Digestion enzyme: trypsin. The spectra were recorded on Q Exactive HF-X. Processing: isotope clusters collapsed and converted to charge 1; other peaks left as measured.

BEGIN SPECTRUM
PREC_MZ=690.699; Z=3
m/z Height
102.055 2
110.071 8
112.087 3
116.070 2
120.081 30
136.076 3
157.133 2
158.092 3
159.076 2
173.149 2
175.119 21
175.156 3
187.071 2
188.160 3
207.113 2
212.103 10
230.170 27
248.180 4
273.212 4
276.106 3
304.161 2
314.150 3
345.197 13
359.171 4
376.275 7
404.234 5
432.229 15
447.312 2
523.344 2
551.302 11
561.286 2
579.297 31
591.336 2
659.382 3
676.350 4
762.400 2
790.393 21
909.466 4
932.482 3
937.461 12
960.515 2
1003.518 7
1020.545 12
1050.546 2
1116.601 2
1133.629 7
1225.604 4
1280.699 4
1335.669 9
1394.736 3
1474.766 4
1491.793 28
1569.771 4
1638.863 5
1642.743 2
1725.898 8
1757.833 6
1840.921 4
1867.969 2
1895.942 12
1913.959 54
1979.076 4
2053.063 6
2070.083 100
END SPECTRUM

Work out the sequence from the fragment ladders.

The 3+ precursor ion, m/z 690.699, has neutral mass 2069.075 Da.

Starting from water plus a proton (19.018), the y series reads from the C-terminus:
y1 175.119: +156.101 = R
y2 304.161: +129.042 = E
y? 1020.545: +716.384 = an unread stretch
y? 1133.629: +113.084 = L/I
y? 1280.699: +147.070 = F
y? 1394.736: +114.037 = N
y? 1491.793: +97.057 = P
y? 1725.898: +234.105 = possibly A + Y, or F + S, or H + P (order not shown)
End of the y ladder to MH+: 344.18 = D with the terminal +229.16

b series, read from the N-terminus, beginning at a proton (1.007):
b1 345.197: +344.190 = D with the terminal +229.16
b2 432.229: +87.032 = S
b3 579.297: +147.068 = F
b4 676.350: +97.053 = P
b5 790.393: +114.043 = N
b6 937.461: +147.068 = F
b7 1050.546: +113.085 = L/I
b? 1638.863: +588.317 = an unread stretch
Gap between the last b ion and the whole peptide (MH+, less water): 413.21 = an unread stretch

Joining the ladders at b 1638.863 and y 304.161: 128.07 = Q

Combined: (+229.16)-DSFPNFL{588.317}QER. These steps give only the mass of each gap. Leu and Ile weigh the same, so both are written L.

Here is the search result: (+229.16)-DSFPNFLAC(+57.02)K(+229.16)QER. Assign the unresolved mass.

- AC(+57.02)K(+229.16): calculated 588.326, observed 588.317
The peptide's calculated mass is 2069.077 Da.

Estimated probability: 0.99
Fragment matches: 175.119 y1, 304.161 y2, 1020.545 y6, 1133.629 y7, 1280.699 y8, 1394.736 y9, 1491.793 y10, 1725.898 y12, 345.197 b1, 432.229 b2, 579.297 b3, 676.350 b4, 790.393 b5, 937.461 b6, 1050.546 b7, 1638.863 b10, 158.092 y1-17, 932.482 y5-17, 1003.518 y6-17, 1116.601 y7-17, 1474.766 y10-17, 561.286 b3-18, 404.234 a2, 551.302 a3, 762.400 a5, 909.466 a6, 2070.083 prec, 212.103 int. PN, 359.171 int. FPN, 102.055 imm E, 112.087 imm R-17, 120.081 imm F, 230.170 tag ion